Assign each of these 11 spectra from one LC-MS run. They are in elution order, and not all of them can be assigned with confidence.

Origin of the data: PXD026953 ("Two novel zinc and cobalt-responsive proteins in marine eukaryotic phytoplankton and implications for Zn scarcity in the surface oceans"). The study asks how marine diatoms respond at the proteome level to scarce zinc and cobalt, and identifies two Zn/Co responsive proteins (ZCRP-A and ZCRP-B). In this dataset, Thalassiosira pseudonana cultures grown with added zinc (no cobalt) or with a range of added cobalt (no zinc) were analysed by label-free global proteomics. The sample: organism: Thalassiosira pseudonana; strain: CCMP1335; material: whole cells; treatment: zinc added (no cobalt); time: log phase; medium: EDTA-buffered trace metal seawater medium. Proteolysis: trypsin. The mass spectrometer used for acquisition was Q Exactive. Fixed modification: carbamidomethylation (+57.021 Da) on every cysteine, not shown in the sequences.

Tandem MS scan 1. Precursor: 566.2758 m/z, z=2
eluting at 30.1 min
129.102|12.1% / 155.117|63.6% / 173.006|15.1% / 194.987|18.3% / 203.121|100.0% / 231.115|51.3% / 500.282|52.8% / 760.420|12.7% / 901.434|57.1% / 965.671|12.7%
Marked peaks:
y5 500.282
y9 901.434
b2 +VM 231.115
y1-H2O 129.102
a2 203.121
Likeliest peptide: VMANTDPNAAK (about even, 60%); something unlisted (about even, 40%)
Observed mass: 1130.537 Da

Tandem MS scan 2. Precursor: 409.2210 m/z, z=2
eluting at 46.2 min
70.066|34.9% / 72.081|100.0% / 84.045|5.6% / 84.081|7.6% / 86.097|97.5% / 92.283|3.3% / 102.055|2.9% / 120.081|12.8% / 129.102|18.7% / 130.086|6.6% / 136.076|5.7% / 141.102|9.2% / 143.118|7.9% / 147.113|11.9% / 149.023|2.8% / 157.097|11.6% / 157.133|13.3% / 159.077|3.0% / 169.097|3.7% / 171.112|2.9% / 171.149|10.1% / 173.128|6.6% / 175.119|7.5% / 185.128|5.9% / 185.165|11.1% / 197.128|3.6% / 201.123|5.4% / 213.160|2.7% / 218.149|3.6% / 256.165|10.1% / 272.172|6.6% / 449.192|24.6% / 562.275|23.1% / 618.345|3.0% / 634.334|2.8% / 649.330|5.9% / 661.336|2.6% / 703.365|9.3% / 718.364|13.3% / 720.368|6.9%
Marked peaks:
y1 +R 175.119
y4 +GCG 449.192
y5 +I 562.275
y7 +GV 718.364
b2 +VG 157.097
b3 +V 256.165
a2 129.102
internal-IG-CO 143.118
internal-IG 171.112
internal-VI-CO 185.165
internal-VI 213.160
immonium V 72.081
immonium L/I 86.097
Likeliest peptide: VGVIGCGR (almost certain, 99%)
PTMs: only the fixed ones
Precursor error: -0.2 ppm
Observed mass: 816.427 Da

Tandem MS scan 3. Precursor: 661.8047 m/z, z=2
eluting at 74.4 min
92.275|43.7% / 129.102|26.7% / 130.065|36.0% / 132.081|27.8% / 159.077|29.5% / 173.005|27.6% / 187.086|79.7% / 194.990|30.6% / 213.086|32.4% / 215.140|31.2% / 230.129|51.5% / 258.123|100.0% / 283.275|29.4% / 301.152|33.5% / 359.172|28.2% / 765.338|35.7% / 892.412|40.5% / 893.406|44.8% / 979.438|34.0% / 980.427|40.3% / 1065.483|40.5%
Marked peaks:
y7 765.338
y8 +Q 893.406
y10 +TA 1065.483
b2 +AW 258.123
b3 +T 359.172
y1-H2O 129.102
a2 230.129
internal-TAQ 301.152
Likeliest peptide: AWTAQADTMAEK (highly likely, 90%)
PTMs: none
Precursor error: -1.8 ppm
Observed mass: 1321.595 Da

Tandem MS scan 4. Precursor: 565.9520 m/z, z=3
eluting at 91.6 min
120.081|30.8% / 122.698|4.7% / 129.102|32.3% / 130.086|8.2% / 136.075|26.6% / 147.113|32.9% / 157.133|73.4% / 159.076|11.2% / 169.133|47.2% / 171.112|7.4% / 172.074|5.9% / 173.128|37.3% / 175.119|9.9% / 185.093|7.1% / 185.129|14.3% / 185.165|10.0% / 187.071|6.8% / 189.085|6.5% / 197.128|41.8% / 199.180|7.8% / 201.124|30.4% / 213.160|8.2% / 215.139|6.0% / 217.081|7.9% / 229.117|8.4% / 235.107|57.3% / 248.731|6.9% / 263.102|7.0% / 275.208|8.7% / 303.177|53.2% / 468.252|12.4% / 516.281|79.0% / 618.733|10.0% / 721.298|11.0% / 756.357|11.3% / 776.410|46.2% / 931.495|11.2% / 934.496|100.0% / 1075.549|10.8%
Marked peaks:
y1 +K 147.113
y2 +K 275.208
y7 776.410
y10 +DAI 1075.549
y14(2+) 756.357
b2 +AL 185.129
y1-H2O 129.102
y1-NH3 130.086
a2 157.133
immonium Y 136.075
Likeliest peptide: ALGESYDAISEADVKK (highly likely, 90%)
PTMs: none
Precursor error: -1.3 ppm
Observed mass: 1694.834 Da

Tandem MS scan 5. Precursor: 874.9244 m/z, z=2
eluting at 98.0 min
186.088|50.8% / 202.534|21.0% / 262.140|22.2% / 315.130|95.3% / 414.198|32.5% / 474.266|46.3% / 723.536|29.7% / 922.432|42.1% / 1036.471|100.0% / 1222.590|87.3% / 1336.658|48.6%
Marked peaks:
y2 +DK 262.140
y9 922.432
y10 +N 1036.471
y12 +SV 1222.590
b2 +GQ 186.088
b3 +E 315.130
b4 +V 414.198
Likeliest peptide: GQEVLSVNGTSVQGMDK (highly likely, 90%)
PTMs: none
Precursor error: -3.9 ppm
Observed mass: 1747.834 Da

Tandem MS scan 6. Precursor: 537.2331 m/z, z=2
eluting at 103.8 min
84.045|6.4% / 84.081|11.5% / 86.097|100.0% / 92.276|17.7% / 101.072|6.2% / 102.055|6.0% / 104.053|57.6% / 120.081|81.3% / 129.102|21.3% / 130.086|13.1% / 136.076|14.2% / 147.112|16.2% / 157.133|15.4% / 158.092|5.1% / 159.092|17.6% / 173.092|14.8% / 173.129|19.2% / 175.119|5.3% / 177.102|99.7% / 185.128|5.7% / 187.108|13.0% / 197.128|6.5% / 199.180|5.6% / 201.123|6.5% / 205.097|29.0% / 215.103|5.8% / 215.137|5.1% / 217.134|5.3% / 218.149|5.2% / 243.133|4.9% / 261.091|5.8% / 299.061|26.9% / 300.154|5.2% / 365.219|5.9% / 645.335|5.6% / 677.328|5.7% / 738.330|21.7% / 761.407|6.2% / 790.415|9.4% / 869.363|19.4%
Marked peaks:
y1 +K 147.112
y2 +A 218.149
y3 +F 365.219
y6 +EED 738.330
y7 +M 869.363
b2 +GF 205.097
y1-H2O 129.102
y1-NH3 130.086
y2-NH3 201.123
a2 177.102
internal-ME 261.091
immonium E-H2O 84.045
immonium K-NH3 84.081
immonium E 102.055
immonium M 104.053
immonium F 120.081
Likeliest peptide: GFMEEDFAK (almost certain, 99%)
PTMs: none
Precursor error: -1.8 ppm
Observed mass: 1072.452 Da

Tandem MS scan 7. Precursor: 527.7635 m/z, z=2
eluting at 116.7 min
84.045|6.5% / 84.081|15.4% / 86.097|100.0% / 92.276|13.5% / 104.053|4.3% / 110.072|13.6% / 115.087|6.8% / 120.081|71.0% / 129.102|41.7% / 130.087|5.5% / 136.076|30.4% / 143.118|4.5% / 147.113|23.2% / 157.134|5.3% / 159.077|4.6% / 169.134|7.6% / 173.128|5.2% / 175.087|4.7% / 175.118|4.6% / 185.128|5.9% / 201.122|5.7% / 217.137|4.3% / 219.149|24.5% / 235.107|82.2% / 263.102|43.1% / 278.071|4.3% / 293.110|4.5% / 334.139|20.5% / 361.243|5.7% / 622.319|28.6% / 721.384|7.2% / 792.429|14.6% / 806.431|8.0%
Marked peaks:
y1 +K 147.113
y6 622.319
y7 +V 721.384
y8 +A 792.429
b2 +DF 263.102
b3 +A 334.139
y1-H2O 129.102
y1-NH3 130.087
a2 235.107
immonium K-NH3 84.081
immonium F 120.081
Likeliest peptide: DFAVGDGFVK (highly likely, 90%)
PTMs: none
Precursor error: -0.6 ppm
Observed mass: 1053.512 Da

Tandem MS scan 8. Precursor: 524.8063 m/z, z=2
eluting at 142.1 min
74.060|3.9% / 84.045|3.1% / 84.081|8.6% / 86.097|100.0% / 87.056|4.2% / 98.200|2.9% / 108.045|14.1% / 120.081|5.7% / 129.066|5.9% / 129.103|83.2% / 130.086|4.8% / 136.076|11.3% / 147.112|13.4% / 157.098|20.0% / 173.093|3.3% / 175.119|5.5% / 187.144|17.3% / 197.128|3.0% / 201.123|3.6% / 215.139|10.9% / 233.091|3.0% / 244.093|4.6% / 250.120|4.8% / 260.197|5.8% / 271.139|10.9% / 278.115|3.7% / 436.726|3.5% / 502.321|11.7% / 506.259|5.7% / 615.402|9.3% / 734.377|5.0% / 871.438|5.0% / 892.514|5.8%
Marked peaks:
y1 +K 147.112
y2 +I 260.197
y4 +LE 502.321
y5 +L 615.402
y7 +NY 892.514
b2 +GV 157.098
b3 +N 271.139
y1-NH3 130.086
a2 129.103
internal-NY-CO 250.120
internal-NY 278.115
immonium E-H2O 84.045
immonium K-NH3 84.081
immonium L/I 86.097
immonium N 87.056
immonium Y 136.076
Likeliest peptide: GVNYLLEIK (almost certain, 99%)
PTMs: none
Precursor error: +1.5 ppm
Observed mass: 1047.598 Da

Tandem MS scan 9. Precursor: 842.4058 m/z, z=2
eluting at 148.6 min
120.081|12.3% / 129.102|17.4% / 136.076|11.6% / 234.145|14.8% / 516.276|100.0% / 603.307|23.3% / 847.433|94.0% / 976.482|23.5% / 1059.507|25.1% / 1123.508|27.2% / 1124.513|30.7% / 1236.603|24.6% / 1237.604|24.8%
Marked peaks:
y2 +SK 234.145
y5 +PAN 516.276
y6 +S 603.307
y8 +PF 847.433
y9 +E 976.482
y10 +M[Oxidation] 1123.508
y11 +L 1236.603
y1-H2O 129.102
y10-CH4SO 1059.507
immonium F 120.081
y10 isotope 1124.513
y11 isotope 1237.604
Likeliest peptide: GGVSFLM[Oxidation]EPFSPANSK (highly likely, 90%)
PTMs: oxidation on M7
Precursor error: -0.2 ppm
Observed mass: 1682.797 Da

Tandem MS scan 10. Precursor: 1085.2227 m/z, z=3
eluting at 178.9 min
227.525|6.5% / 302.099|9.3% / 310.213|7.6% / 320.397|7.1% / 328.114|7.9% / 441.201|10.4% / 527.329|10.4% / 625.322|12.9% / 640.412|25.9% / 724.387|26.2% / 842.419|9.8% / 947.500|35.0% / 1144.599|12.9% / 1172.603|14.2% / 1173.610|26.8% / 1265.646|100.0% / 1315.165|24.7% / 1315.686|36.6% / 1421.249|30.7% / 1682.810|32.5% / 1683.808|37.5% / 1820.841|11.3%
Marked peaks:
y5 527.329
y6 +I 640.412
y16 1682.810
y23(2+) 1172.603
y25(2+) +GE 1265.646
y26(2+) +V 1315.165
b6 625.322
b7 +V 724.387
internal-ADD 302.099
internal-PLV 310.213
internal-DDP 328.114
internal-LDDP 441.201
y16 isotope 1683.808
Likeliest peptide: ALDDPLVGEGGVVLVHPTCGPTQADDIPGVVR (about even, 60%); something unlisted (about even, 40%)
Observed mass: 3252.646 Da

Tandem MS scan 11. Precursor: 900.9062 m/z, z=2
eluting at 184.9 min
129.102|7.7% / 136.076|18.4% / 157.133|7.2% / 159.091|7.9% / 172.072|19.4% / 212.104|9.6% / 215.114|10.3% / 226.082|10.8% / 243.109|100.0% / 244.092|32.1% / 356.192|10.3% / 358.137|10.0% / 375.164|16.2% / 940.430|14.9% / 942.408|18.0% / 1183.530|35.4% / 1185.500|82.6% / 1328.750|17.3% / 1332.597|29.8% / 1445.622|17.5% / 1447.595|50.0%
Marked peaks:
y8 940.430
y10 +GW 1183.530
y12 +DF 1445.622
b2 +NG 172.072
b3 +A 243.109
b4 +I 356.192
y1-H2O 129.102
b3-NH3 226.082
a3 215.114
immonium W 159.091
Likeliest peptide: NGAIDFGWDTFSDEVK (highly likely, 90%)
PTMs: none
Precursor error: -1.3 ppm
Observed mass: 1799.798 Da